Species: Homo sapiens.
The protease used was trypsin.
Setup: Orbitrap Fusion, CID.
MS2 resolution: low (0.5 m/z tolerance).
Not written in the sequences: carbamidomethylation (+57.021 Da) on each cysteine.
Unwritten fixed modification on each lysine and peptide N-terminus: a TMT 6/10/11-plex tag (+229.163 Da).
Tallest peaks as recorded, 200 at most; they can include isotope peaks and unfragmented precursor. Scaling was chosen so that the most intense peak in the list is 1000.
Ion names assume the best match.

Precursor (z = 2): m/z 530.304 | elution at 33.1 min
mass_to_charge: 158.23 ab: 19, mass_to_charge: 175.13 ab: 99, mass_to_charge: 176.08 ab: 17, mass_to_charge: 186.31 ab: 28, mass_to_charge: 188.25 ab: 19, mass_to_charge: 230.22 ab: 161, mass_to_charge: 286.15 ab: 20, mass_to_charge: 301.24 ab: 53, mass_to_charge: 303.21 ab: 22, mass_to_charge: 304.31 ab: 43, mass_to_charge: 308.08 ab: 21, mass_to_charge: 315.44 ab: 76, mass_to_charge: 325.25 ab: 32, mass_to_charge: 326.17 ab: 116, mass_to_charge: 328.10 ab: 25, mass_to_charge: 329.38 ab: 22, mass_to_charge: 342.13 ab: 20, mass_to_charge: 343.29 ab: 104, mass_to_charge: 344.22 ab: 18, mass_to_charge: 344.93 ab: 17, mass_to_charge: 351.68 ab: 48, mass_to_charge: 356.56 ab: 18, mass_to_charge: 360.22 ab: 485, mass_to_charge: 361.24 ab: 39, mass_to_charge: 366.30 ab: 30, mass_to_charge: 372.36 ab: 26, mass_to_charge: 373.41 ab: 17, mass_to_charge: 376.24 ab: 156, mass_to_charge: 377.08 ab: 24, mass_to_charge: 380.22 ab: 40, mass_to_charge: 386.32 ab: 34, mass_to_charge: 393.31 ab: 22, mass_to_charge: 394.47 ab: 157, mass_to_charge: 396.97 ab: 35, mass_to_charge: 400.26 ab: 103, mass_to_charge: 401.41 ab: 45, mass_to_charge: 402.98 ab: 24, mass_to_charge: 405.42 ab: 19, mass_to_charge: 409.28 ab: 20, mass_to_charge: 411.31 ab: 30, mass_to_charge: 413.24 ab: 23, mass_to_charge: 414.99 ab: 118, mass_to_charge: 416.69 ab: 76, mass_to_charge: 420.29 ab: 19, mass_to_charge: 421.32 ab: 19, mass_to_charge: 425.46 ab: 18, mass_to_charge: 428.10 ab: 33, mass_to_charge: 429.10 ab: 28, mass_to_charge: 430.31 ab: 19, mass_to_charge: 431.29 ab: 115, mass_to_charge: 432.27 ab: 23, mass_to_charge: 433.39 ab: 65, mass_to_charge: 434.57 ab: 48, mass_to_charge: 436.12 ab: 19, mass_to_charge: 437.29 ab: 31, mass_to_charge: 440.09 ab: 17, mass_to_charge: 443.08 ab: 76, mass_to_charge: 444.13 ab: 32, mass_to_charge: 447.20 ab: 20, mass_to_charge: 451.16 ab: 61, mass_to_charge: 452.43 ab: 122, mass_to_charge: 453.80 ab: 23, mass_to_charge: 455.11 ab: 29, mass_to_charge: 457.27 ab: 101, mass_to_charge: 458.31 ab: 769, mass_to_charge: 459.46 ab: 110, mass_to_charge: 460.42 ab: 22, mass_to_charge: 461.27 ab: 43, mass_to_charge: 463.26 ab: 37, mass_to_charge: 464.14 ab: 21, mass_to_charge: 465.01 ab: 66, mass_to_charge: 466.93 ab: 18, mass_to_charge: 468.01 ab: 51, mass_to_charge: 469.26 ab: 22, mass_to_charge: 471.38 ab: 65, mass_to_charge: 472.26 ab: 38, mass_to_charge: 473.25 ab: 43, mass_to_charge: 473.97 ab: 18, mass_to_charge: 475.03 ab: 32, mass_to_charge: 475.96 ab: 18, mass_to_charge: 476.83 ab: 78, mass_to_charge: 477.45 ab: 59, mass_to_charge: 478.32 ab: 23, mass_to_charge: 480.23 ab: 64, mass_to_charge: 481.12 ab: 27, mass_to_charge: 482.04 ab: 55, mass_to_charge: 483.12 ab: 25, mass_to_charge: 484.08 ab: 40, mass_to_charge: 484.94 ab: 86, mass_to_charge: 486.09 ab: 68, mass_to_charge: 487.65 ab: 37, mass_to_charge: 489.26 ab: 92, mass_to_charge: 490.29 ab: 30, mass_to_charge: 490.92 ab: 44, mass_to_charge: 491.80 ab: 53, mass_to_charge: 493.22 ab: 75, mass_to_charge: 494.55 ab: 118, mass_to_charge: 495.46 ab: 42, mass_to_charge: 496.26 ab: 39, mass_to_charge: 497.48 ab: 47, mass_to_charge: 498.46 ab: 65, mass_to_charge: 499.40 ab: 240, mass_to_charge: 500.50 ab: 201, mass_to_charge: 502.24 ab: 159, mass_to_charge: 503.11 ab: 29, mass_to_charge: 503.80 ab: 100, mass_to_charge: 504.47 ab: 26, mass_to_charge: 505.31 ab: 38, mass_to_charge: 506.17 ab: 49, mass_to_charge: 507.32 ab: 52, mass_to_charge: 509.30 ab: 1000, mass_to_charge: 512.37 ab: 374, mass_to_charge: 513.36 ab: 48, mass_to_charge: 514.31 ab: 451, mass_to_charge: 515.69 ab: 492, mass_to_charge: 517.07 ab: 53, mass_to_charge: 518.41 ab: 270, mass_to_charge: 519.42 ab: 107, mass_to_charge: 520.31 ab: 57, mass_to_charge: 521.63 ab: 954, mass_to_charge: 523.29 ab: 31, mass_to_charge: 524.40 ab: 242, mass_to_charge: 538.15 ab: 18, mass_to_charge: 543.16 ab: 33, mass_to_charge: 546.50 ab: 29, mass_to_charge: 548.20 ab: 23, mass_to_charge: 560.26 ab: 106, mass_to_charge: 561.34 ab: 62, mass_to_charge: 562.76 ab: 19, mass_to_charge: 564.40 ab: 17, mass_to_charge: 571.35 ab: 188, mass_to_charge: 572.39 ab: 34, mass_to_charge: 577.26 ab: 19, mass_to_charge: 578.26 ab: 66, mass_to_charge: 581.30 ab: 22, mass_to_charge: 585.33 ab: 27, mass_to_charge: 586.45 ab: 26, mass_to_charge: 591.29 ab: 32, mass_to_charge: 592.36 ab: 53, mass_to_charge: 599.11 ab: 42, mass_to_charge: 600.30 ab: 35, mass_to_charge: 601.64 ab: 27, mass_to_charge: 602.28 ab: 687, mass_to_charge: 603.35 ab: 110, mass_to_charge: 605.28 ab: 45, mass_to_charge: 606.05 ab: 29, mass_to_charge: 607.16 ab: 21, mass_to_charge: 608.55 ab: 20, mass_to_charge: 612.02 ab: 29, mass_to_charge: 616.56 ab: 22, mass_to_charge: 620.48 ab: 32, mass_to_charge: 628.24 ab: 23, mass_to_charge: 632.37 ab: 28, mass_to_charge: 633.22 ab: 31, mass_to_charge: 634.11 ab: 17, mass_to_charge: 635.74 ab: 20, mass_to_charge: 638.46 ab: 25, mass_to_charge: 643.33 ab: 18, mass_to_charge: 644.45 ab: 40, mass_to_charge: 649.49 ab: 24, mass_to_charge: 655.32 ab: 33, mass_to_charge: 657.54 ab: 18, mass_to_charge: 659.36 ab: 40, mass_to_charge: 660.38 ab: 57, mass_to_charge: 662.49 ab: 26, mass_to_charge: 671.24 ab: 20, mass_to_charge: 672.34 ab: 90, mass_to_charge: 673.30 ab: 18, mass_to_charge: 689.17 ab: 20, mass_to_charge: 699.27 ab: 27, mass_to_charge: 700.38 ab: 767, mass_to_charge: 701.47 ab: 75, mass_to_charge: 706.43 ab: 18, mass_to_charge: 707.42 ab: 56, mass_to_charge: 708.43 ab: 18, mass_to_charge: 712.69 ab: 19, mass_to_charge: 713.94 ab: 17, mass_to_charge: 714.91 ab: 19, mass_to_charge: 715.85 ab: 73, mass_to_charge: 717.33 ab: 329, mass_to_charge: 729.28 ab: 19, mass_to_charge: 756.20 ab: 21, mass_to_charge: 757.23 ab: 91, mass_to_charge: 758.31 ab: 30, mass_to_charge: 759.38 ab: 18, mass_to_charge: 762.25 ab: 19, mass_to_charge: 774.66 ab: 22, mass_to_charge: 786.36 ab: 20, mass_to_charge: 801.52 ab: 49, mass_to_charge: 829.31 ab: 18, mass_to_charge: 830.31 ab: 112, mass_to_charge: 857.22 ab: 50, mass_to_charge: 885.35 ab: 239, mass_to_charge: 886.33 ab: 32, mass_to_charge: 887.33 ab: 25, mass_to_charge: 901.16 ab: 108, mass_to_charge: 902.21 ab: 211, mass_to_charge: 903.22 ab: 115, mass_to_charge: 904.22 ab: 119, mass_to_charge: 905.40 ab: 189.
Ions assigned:
y1+ +R	175.13
y2+ +Q	303.21
y3+ +G	360.22
y4+ +E	489.26
y5+ +L	602.28
y6+ +D	717.33
b1+ +L	343.29
b2+ +D	458.31
b3+ +L	571.35
b4+ +E	700.38
b6+ +GQ	885.35
a4+	672.34
prec-H2O++	521.63
y3+ isotope	361.24
b2+ isotope	459.46
y4+ isotope	490.29
b3+ isotope	572.39
y5+ isotope	603.35
b4+ isotope	701.47
b6+ isotope	886.33
Top hit: LDLEGQR
Chance of being right: 98%
Alternative assignments: nothing close
Mods: only the fixed ones | Calculated mass: 1058.5923 Da | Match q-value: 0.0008 | Protein match: A-kinase anchor protein 9 (AKAP9, Q99996) | Taxon: Homo sapiens | Observed mass: 1058.593 Da | Order not fixed by the main ion series: none